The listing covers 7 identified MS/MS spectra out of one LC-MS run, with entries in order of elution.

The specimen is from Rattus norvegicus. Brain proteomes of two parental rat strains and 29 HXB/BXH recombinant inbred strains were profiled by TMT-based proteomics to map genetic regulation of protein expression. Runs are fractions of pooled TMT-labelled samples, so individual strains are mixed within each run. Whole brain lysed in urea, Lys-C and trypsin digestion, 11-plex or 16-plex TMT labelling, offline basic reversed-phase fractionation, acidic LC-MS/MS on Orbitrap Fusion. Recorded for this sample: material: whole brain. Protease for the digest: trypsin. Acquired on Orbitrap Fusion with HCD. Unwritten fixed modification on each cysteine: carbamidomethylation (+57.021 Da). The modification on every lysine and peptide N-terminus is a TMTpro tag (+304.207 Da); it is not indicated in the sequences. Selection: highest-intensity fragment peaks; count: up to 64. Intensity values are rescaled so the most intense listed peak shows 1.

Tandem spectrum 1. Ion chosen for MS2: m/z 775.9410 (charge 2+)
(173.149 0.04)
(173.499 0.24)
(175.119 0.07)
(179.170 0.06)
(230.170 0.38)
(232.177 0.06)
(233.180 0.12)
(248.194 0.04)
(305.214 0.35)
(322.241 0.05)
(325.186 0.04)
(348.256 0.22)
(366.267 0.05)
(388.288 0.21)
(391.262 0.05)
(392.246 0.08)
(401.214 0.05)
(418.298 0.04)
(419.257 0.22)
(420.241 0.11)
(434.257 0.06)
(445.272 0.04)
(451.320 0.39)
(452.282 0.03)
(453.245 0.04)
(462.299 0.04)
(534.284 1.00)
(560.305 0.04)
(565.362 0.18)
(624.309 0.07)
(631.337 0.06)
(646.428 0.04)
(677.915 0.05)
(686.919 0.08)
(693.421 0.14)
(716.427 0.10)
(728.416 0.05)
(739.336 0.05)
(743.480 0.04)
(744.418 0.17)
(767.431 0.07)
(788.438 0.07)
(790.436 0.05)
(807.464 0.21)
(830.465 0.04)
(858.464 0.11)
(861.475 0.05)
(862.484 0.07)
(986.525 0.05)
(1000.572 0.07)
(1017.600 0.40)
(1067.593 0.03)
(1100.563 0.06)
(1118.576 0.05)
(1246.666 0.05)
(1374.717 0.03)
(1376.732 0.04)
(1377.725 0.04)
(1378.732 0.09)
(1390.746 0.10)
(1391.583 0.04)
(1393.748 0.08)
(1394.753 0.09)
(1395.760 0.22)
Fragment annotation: 305.214: cleaved tag, 325.186: int PLN, 391.262: a1, 419.257: b1, 451.320: y1, 453.245: int PLNQ, 534.284: b2, 565.362: y2, 631.337: b3, 693.421: y3, 716.427: a4, 744.418: b4, 767.431: prec-NH3^2, 790.436: y4-NH3, 807.464: y4, 830.465: a5, 858.464: b5, 986.525: b6, 1000.572: y6-NH3, 1017.600: y6, 1100.563: b7
Candidate: NDPLNQNK, probability 0.99
Molecular formula: C54[13C]14H113N15[15N]4O21

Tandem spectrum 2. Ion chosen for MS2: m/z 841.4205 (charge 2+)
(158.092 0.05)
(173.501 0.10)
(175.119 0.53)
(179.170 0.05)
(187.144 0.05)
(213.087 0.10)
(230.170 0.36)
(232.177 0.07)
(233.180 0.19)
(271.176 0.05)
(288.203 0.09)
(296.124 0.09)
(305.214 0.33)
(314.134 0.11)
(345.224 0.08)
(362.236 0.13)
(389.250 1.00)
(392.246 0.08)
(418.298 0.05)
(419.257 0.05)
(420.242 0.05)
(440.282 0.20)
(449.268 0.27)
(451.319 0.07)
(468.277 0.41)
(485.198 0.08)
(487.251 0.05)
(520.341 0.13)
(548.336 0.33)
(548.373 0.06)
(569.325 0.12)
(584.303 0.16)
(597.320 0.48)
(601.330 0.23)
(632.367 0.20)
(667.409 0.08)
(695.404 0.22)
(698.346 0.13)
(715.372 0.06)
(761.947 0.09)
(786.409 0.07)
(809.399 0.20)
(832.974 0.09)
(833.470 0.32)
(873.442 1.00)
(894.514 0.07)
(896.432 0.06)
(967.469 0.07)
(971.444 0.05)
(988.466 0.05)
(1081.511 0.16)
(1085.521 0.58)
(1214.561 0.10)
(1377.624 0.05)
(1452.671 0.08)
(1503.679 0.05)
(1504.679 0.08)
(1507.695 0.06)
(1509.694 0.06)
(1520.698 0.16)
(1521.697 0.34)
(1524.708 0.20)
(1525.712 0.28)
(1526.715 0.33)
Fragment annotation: 158.092: y1-NH3, 175.119: y1, 213.087: int PD, 271.176: y2-NH3, 288.203: y2, 296.124: int PDT-H2O, 305.214: cleaved tag, 314.134: int PDT, 389.250: y3, 440.282: a1, 468.277: b1, 485.198: int PDSAN, 487.251: y4-NH3, 569.325: a2, 584.303: y5-NH3, 597.320: b2, 601.330: y5, 698.346: y6-NH3, 715.372: y6, 786.409: y7, 809.399: b4, 873.442: y8, 896.432: b5, 967.469: b6, 971.444: y9-NH3, 988.466: y9, 1081.511: b7, 1085.521: y10, 1214.561: y11
Candidate: YEPDSANPDTLR, probability 0.99
Molecular formula: C66[13C]7H113N17[15N]2O26

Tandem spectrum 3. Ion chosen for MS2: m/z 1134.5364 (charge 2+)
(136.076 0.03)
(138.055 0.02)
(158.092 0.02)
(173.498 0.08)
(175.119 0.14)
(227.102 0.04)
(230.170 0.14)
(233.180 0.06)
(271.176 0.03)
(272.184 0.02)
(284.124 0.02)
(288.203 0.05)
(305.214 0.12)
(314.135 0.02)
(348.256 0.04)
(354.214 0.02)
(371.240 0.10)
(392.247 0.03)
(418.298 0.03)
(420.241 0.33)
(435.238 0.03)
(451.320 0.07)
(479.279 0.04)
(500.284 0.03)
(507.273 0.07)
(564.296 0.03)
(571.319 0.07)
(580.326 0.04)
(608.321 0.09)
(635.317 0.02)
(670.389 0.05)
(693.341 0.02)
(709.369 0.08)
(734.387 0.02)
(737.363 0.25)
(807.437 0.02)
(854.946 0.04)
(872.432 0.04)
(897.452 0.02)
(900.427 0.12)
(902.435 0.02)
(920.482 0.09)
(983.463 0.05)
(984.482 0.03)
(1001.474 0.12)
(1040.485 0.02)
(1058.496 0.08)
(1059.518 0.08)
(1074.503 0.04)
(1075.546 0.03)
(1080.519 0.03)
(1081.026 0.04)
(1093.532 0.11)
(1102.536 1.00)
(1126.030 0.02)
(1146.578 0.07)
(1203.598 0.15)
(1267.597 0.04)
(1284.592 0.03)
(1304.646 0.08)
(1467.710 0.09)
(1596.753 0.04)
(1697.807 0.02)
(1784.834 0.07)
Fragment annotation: 136.076: Imm-Y, 158.092: y1-NH3, 175.119: y1, 271.176: y2-NH3, 284.124: int GPE, 288.203: y2, 305.214: cleaved tag, 314.135: int PES, 371.240: y3-CH4SO, 392.247: a1, 420.241: b1, 435.238: y3, 479.279: a2, 500.284: y4-CH4SO, 507.273: b2, 571.319: y5-CH4SO, 580.326: a3, 608.321: b3, 635.317: y5, 670.389: y6-CH4SO, 709.369: a4, 734.387: y6, 737.363: b4, 872.432: a5, 897.452: y7, 900.427: b5, 920.482: y8-CH4SO, 983.463: b6-H2O, 984.482: y8, 1001.474: b6, 1040.485: b7-H2O, 1058.496: b7, 1102.536: prec-CH4SO^2, 1126.030: prec-NH3^2, 1146.578: y10-CH4SO, 1203.598: y11-CH4SO, 1267.597: y11, 1284.592: b9, 1304.646: y12-CH4SO, 1467.710: y13-CH4SO, 1596.753: y14-CH4SO, 1697.807: y15-CH4SO, 1784.834: y16-CH4SO
Candidate: DSTEYTGPESYVAEM[Oxidation]IR, probability 0.99
Molecular formula: C91[13C]7H151N21[15N]2O36S

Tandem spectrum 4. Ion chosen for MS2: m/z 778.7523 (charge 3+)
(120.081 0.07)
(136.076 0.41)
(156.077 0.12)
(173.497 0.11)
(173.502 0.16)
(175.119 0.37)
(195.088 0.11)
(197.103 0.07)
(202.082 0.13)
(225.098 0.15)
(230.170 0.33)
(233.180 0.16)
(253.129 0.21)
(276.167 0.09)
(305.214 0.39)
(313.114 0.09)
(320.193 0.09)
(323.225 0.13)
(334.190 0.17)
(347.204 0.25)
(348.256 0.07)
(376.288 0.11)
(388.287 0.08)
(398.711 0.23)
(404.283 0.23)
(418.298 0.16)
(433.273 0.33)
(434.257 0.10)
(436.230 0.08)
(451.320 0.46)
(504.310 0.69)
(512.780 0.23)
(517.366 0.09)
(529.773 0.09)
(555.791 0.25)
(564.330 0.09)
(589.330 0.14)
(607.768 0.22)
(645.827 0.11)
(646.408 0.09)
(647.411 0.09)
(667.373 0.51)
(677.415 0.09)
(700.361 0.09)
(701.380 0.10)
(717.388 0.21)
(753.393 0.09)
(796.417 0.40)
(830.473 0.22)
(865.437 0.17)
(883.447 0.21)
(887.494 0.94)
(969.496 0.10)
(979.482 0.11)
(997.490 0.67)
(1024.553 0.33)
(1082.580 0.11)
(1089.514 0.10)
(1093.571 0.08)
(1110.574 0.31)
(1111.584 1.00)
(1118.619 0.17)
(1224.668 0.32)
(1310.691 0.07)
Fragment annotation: 136.076: Imm-Y, 175.119: y1, 195.088: int HG, 197.103: int SH-CO, 202.082: int SN, 225.098: int SH, 276.167: y2, 305.214: cleaved tag, 347.204: y3, 433.273: b1, 436.230: int HGLQ, 504.310: b2, 512.780: y9^2, 589.330: y5, 667.373: b3, 700.361: y6-NH3, 717.388: y6, 796.417: b4, 830.473: y7, 865.437: b5-H2O, 883.447: b5, 887.494: y8, 969.496: a6, 979.482: b6-H2O, 997.490: b6, 1024.553: y9, 1082.580: a7, 1093.571: y10-H2O, 1110.574: b7, 1111.584: y10, 1224.668: y11, 1310.691: b9
Candidate: QAYESNLISHGLQLEATR, probability 0.99
Molecular formula: C95[13C]7H165N27[15N]2O33

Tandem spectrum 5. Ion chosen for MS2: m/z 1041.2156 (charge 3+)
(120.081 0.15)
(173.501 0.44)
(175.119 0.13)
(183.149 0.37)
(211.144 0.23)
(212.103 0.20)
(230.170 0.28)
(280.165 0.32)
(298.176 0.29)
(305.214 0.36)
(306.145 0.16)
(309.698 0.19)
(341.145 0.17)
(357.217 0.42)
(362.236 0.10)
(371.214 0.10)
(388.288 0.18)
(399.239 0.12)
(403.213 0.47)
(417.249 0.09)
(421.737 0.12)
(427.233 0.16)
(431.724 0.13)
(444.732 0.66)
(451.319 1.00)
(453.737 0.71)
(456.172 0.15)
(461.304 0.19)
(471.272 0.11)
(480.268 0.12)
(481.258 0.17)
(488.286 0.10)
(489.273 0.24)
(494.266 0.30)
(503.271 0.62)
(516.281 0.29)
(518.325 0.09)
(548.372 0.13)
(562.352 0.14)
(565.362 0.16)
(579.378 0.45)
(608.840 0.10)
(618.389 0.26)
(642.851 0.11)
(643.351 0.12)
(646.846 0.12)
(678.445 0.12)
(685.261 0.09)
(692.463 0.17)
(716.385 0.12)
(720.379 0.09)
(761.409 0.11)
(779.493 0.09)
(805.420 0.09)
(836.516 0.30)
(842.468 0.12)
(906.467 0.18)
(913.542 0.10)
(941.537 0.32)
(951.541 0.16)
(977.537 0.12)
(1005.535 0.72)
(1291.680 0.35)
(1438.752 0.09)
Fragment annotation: 120.081: Imm-F, 280.165: int TVP-H2O, 298.176: int TVP, 305.214: cleaved tag, 306.145: int SFA, 341.145: int PNE, 362.236: b1, 451.319: y1, 456.172: int PNED, 461.304: b2, 516.281: int PISFA, 518.325: b3, 562.352: y2-NH3, 579.378: y2, 692.463: y3, 779.493: y4, 805.420: b6-CH4SO, 836.516: y5, 906.467: b7-CH4SO, 951.541: y6, 1005.535: b8-CH4SO, 1291.680: y9, 1438.752: y10
Candidate: GVGM[Oxidation]GM[Oxidation]TVPISFAVFPNEDGSLQK, probability 0.90
Molecular formula: C126[13C]14H223N29[15N]4O42S2

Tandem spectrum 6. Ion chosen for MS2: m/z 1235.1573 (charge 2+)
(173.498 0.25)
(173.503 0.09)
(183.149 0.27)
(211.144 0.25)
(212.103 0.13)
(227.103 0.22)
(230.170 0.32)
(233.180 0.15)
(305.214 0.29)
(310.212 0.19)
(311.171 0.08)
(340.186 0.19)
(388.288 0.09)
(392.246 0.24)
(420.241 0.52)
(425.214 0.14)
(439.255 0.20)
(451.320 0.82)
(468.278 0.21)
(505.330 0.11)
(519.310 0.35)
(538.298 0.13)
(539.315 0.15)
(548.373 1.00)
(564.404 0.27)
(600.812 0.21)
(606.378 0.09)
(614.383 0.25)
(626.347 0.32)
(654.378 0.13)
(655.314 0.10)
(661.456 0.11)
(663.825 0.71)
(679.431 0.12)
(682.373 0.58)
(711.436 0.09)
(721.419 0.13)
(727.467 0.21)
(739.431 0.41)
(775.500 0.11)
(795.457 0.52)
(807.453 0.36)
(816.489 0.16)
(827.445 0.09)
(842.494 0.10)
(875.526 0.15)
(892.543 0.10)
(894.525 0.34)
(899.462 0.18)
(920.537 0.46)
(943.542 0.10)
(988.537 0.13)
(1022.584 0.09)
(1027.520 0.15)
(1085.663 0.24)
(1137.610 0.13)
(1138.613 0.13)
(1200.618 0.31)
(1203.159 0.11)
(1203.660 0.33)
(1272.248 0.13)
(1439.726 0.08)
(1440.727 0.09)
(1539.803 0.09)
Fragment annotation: 305.214: cleaved tag, 392.246: a1, 420.241: b1, 451.320: y1, 519.310: b2, 614.383: y2, 654.378: a3, 682.373: b3, 727.467: y3, 795.457: b4, 842.494: y4, 894.525: b5, 943.542: y5, 1022.584: b6, 1137.610: b7, 1138.613: b7 13C, 1203.159: prec-CH4SO^2
Candidate: DVYIVQDLM[Oxidation]ETDLYK, probability 0.99
Molecular formula: C99[13C]14H179N19[15N]4O35S

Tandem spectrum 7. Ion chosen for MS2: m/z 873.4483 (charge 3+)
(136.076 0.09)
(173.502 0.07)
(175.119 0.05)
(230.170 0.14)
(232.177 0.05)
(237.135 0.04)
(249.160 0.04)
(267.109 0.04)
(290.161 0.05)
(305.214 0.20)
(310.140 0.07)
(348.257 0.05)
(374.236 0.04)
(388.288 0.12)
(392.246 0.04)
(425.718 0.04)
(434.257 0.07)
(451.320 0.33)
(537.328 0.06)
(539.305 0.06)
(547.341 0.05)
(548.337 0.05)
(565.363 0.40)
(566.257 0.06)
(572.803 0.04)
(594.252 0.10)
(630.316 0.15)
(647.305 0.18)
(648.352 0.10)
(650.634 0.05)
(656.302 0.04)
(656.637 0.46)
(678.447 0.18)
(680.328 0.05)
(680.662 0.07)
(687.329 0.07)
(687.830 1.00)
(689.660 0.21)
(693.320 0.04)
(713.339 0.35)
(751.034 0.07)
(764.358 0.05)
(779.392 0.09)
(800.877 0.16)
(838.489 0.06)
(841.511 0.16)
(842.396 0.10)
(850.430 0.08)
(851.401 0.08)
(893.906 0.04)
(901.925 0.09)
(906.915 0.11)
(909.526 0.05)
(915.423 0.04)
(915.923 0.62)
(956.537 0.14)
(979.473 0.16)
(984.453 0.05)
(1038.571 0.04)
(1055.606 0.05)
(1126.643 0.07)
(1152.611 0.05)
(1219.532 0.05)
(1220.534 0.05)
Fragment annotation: 175.119: y1, 305.214: cleaved tag, 539.305: y4, 648.352: b3, 779.392: b4, 838.489: y7, 850.430: b5, 909.526: y8, 979.473: b6, 1038.571: y9, 1152.611: y10
Candidate: VEDMAELTCLNEASVLHNLR, probability 0.90
Molecular formula: C104[13C]7H185N29[15N]2O37S2